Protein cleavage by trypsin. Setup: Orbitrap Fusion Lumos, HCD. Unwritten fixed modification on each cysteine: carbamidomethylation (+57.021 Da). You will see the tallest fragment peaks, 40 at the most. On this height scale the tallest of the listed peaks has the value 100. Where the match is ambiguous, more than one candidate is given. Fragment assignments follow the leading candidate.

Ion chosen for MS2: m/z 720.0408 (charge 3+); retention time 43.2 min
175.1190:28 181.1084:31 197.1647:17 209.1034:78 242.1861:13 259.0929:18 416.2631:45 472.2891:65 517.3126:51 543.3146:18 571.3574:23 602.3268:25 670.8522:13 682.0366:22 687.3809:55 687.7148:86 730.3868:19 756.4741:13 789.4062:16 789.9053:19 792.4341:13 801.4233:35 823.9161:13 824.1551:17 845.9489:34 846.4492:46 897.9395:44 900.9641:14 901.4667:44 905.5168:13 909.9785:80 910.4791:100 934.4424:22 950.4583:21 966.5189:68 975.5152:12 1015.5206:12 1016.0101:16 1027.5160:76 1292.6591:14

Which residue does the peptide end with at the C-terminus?
R = arginine.

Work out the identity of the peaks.
175.1190  y_1+ +R
416.2631  y_3+ +LQ
602.3268  y_5+ +AD
730.3868  y_6+ +Q
801.4233  y_7+ +A
1027.5160  y_9+ +PE
1015.5206  y_17++
242.1861  b_2+ +KL
1292.6591  y_12-H3PO4+
789.4062  y_14-H3PO4++
845.9489  y_15-H3PO4++
909.9785  y_16-H3PO4++
950.4583  y_16-NH3++
966.5189  y_17-H3PO4++
517.3126  b_9-H3PO4++
687.3809  precursor-H3PO4+++
687.7148  precursor-H3PO4+++ isotope
789.9053  y_14-H3PO4++ isotope
846.4492  y_15-H3PO4++ isotope
910.4791  y_16-H3PO4++ isotope

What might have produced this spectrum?
KLQLERPVS[Phospho]PEAQADLQR, probability 0.99

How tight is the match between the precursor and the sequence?
The calculated value is m/z 720.0387, and the resulting error is +2.9 ppm.

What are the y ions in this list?
y1, y3, y5, y6, y7, y9 and y17.